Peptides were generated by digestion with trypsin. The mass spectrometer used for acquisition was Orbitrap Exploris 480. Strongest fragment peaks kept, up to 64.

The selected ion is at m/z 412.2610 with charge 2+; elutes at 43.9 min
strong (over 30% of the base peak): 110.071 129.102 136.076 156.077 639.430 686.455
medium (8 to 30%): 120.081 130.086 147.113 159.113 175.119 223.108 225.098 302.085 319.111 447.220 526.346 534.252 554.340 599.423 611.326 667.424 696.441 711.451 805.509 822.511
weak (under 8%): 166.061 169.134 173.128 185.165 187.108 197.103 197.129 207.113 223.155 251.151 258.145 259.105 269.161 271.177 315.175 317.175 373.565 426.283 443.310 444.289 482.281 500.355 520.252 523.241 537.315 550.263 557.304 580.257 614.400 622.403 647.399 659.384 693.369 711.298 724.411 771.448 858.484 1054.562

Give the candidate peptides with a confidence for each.
1. HSVVLIR - 0.95

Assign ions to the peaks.
110.071 (immonium H) | 175.119 (y1) | 197.103 (a2) | 225.098 (b2) | 271.177 (y2-NH3) | 500.355 (y4) | 599.423 (y5) | 686.455 (y6)